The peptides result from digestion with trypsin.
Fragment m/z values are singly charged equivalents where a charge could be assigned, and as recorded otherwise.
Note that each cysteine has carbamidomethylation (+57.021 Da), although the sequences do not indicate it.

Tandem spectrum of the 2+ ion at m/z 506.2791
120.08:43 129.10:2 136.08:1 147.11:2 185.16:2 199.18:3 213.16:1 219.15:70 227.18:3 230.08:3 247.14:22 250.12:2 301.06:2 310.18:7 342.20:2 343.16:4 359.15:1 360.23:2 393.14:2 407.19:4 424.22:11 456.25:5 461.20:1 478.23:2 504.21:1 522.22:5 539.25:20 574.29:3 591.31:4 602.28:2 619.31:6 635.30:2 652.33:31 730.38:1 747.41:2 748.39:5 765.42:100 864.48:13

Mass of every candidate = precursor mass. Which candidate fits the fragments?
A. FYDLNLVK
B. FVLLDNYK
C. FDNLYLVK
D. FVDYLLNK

Pick B, FVLLDNYK.

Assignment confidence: 99%
Fragment assignments: imm F (120.08), y1-H2O+ (129.10), imm Y (136.08), y1+ (147.11), int(VL-CO) (185.16), int(LL-CO) (199.18), int(VL) (213.16), a2+ (219.15), int(LL) (227.18), int(DN) (230.08), b2+ (247.14), y2+ (310.18), int(LLD) (342.20), int(LDN) (343.16), b3+ (360.23), int(DNY) (393.14), y3-NH3+ (407.19), y3+ (424.22), int(LLDN) (456.25), y4-NH3+ (522.22), y4+ (539.25), y5-NH3+ (635.30), y5+ (652.33), y6-H2O+ (747.41), y6-NH3+ (748.39), y6+ (765.42), y7+ (864.48)